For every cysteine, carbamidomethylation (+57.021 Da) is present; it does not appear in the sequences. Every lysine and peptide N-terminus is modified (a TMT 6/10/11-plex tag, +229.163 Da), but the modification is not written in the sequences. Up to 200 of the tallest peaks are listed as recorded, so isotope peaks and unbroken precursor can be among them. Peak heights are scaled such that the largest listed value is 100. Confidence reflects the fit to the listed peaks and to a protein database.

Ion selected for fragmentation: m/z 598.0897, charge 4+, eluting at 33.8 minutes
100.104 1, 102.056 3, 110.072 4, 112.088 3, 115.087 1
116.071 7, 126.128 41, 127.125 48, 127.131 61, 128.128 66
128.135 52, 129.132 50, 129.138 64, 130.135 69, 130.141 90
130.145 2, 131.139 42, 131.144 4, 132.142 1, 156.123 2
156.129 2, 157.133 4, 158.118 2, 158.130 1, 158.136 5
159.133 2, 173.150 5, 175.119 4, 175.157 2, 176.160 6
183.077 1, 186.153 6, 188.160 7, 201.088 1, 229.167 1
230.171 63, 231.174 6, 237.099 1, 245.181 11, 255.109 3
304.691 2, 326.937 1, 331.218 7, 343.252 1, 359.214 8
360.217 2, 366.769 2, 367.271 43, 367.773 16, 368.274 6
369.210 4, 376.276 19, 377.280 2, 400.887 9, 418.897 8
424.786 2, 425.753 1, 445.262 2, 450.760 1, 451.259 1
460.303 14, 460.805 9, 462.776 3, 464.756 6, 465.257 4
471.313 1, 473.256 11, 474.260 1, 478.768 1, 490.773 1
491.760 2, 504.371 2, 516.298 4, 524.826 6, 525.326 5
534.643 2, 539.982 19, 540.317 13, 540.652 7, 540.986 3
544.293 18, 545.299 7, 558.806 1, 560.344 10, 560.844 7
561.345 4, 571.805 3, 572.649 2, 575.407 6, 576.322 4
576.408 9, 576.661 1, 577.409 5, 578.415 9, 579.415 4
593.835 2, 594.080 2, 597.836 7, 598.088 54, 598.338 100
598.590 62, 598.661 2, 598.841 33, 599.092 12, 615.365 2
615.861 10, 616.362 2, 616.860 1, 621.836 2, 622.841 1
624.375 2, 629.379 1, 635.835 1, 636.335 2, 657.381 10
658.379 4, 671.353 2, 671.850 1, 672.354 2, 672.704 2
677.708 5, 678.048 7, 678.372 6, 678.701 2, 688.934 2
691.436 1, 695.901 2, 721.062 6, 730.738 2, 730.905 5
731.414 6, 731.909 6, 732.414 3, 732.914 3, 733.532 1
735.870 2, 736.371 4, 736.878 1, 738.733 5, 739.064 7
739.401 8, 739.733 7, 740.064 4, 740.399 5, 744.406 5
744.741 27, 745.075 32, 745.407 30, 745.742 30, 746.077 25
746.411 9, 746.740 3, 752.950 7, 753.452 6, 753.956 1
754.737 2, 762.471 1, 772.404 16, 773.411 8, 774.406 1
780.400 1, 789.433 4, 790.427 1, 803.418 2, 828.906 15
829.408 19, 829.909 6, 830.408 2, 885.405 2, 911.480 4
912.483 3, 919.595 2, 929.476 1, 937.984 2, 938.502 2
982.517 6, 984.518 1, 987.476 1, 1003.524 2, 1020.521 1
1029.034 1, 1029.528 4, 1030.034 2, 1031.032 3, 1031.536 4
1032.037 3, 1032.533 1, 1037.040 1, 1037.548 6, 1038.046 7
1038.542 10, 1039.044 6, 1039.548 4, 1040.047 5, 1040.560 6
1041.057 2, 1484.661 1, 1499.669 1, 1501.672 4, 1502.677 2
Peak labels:
102.056: imm E
112.088: imm R-NH3
126.128: tag reporter
127.125: tag reporter
127.131: tag reporter
128.128: tag reporter
128.135: tag reporter
129.132: tag reporter
129.138: tag reporter
130.135: tag reporter
130.141: tag reporter
130.145: tag reporter
131.139: tag reporter
131.144: tag reporter
132.142: tag reporter iso1
183.077: int AE-H2O
201.088: int AE
230.171: cleaved tag
231.174: cleaved tag iso1
245.181: y2+++
331.218: a1
359.214: b1
360.217: b1 iso1
367.271: y2++
367.773: y2++ iso1
368.274: y2++ iso2
376.276: y1
377.280: y1 iso1
424.786: y3++
445.262: a2
460.303: y4++
460.805: y4++ iso1
464.756: b6++
465.257: b6++ iso1
473.256: b2
474.260: b2 iso1
491.760: b7-NH3++
516.298: a3
524.826: y5++
525.326: y5++ iso1
539.982: y10+++
540.317: y10+++ iso1
540.652: y10+++ iso2
540.986: y10+++ iso3
544.293: b3
545.299: b3 iso1
560.344: y6++
560.844: y6++ iso1
561.345: y6++ iso2
571.805: b8++
593.835: p-NH3++++
594.080: p-NH3++++ iso1
598.088: p++++
598.338: p++++ iso1
598.590: p++++ iso2
598.841: p++++ iso3
615.365: y7-H2O++
615.861: y7-NH3++
616.362: y7-NH3++ iso1
616.860: y7-NH3++ iso2
624.375: y7++
629.379: a4
635.835: b9++
636.335: b9++ iso1
657.381: b4
658.379: b4 iso1
671.353: b10++
671.850: b10++ iso1
672.354: b10++ iso2
677.708: y14+++
678.048: y14+++ iso1
695.901: y8++
731.414: y9++
731.909: y9++ iso1
732.414: y9++ iso2
732.914: y9++ iso3
733.532: y2
735.870: b11++
744.406: a5
772.404: b5
773.411: b5 iso1
828.906: b13++
829.408: b13++ iso1
829.909: b13++ iso2
830.408: b13++ iso3
911.480: b6-NH3
912.483: b6-NH3 iso1
919.595: y4
982.517: b7-NH3
Putative peptide: ENAIDRAE[Methyl]QAEADKK 45%; alternatively ENALDRAE[Methyl]QAEADKK 45%
Measured neutral mass: 2388.330 Da

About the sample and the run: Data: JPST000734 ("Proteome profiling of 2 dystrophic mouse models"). The sample was taken from Mus musculus. Sample conditions: strain: C57BL/6 background; material: tibialis anterior muscle; health: mixed: healthy and Duchenne muscular dystrophy models; time: 80 weeks of age; multiplexed genotypes: wild type, mdx, mdx52 (3 mice each); fraction: IEF fraction 67. Peptides were produced with trypsin as the protease. Instrument = Q Exactive; fragmentation = HCD.